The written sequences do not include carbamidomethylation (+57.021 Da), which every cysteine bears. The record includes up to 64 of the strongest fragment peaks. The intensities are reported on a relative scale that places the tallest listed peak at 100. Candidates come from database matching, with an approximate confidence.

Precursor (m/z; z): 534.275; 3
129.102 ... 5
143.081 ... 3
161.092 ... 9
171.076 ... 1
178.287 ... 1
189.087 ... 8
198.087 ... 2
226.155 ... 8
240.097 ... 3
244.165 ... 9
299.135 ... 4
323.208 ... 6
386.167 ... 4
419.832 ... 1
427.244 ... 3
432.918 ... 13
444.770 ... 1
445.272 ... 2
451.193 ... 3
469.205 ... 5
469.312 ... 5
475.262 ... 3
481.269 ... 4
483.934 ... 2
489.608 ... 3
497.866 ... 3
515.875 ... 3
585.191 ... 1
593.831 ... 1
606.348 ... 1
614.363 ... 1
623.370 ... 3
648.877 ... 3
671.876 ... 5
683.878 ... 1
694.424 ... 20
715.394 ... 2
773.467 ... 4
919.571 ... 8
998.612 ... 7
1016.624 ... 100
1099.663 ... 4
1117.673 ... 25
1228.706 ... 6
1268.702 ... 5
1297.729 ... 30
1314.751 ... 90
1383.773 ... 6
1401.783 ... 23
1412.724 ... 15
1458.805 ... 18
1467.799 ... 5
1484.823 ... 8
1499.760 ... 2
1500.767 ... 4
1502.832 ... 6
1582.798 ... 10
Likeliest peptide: TSS(ph)QTPPKPQPKPK [0.75]; TS(ph)SQTPPKPQPKPK [0.15]
Precursor neutral mass: 1599.803 Da
Interpreted peaks (best match):
y1-H2O 129.102
a2 161.092
b2-H2O 171.076
b2 189.087
y2-H2O 226.155
y2 244.165
internal PPK 323.208
b4-H3PO4 386.167
y4 469.312
b5 585.191
y11-H2O 2+ 614.363
y11 2+ 623.370
y6 694.424
y8 919.571
y9 1016.624
y10-H2O 1099.663
y10 1117.673
y11-NH3 1228.706
y12-H3PO4 1314.751
y13-H3PO4 1401.783
y12 1412.724
y13 1499.760
y13 13C 1500.767

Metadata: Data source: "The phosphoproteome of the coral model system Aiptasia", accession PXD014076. The sample originates from Exaiptasia diaphana. Sample details: material: whole anemones; extract: TiO2 phosphopeptide enrichment after high pH fractionation. The peptides come from proteins digested with trypsin. Fragment m/z values are singly charged equivalents where a charge could be assigned, and as recorded otherwise.